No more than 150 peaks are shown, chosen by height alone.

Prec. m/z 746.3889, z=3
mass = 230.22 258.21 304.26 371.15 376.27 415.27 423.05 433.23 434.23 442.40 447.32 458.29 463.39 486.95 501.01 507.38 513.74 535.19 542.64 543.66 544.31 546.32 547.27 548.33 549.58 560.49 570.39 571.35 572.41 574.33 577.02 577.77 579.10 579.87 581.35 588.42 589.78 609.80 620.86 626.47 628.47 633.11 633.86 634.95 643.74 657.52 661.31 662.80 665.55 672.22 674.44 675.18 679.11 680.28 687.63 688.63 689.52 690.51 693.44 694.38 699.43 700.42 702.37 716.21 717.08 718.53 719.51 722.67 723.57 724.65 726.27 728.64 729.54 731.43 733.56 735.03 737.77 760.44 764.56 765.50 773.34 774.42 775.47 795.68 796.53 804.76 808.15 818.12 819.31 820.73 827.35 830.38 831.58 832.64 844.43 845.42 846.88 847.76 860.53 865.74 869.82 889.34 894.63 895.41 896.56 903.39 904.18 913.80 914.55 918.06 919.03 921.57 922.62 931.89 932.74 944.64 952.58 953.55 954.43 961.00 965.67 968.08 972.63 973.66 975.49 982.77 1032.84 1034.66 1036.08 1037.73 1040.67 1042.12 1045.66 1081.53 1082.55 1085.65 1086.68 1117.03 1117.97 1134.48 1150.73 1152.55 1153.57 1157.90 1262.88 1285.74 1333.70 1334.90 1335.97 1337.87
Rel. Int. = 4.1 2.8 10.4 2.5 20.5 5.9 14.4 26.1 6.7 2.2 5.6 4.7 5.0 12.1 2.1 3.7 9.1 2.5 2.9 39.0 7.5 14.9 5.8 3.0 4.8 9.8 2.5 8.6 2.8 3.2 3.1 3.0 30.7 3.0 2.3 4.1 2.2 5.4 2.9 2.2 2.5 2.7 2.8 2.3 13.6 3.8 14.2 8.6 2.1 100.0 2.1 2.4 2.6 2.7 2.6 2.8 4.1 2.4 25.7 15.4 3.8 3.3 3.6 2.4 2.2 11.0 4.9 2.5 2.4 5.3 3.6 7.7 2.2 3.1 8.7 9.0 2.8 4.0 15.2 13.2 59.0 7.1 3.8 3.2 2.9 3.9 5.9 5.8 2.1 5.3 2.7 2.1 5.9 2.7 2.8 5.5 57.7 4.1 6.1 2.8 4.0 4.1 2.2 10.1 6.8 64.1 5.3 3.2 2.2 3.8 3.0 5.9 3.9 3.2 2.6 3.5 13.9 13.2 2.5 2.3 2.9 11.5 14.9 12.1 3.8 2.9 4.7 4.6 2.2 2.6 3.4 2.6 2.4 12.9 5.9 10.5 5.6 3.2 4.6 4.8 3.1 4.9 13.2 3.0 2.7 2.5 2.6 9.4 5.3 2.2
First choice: (tmt)-LLDMAAQIAEGMAFIEER, very strong, 99%
Modified residues: a TMT 6/10/11-plex tag on the N-terminus
Chemical formula: C95[13C]4H162N23[15N]O30S2
Calculated mass: 2236.1435 Da
Precursor error: +0.6 ppm
Cleavages seen: 12 of 17
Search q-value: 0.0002
Species: Homo sapiens
Order not shown by the fragments: L1-D3, M12-A13, E17-R18
Peaks accounted for:
304.26: y2
415.27: y3-H2O
423.05: b6++
433.23: y3
434.23: y3 isotope
486.95: b7++
546.32: y4
547.27: y4 isotope
571.35: b3
572.41: b3 isotope
579.10: b9++
643.74: b10++
672.22: b11++
693.44: y5
702.37: b4
773.34: b13++
846.88: b14++
895.41: y7
896.56: y7 isotope
903.39: b15++
952.58: y8
972.63: b7
1081.53: y9
1082.55: y9 isotope
1085.65: b8
1086.68: b8 isotope
1152.55: y10
1285.74: b10

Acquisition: The sample was prepared from Homo sapiens. For digestion, trypsin was used. The instrument was Orbitrap Fusion Lumos, and the fragmentation method was CID. Low-resolution MS/MS; allow 0.5 m/z on fragment masses.